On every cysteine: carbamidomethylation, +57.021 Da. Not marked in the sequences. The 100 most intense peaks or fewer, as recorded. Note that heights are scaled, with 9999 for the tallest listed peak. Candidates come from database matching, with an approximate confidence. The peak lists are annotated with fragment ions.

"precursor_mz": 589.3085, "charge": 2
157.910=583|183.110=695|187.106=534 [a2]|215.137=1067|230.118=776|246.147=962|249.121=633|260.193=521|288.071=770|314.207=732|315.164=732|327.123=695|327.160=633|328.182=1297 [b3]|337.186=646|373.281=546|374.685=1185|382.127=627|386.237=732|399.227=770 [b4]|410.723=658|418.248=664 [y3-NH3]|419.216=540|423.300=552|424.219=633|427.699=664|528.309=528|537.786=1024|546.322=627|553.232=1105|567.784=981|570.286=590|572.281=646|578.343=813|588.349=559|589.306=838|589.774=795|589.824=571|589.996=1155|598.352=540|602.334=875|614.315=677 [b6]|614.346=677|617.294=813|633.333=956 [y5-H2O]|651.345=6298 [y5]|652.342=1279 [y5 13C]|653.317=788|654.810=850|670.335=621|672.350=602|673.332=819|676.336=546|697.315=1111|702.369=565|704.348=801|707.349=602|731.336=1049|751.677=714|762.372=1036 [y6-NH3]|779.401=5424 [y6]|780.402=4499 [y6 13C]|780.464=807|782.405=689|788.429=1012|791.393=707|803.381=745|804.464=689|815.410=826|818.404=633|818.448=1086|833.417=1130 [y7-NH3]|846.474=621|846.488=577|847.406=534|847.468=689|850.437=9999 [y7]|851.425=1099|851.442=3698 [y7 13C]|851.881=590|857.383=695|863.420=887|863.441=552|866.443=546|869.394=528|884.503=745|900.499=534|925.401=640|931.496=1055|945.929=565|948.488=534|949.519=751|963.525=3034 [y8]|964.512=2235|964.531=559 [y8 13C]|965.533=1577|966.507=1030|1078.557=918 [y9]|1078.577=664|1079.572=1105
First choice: VDIAQSELFR
P(correct): 0.99
PTMs: none
Intensity explained: 40%
Bond coverage: 6 of 9
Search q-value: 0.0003
Organism: Homo sapiens
Order taken from the database: E7-R10

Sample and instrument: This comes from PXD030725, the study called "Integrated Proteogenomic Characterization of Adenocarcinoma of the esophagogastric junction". Sample origin: Homo sapiens. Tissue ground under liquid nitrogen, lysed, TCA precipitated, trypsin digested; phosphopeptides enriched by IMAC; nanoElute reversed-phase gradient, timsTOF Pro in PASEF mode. Conditions of this sample: material: esophagogastric junction tissue. Proteins were cut into peptides with trypsin.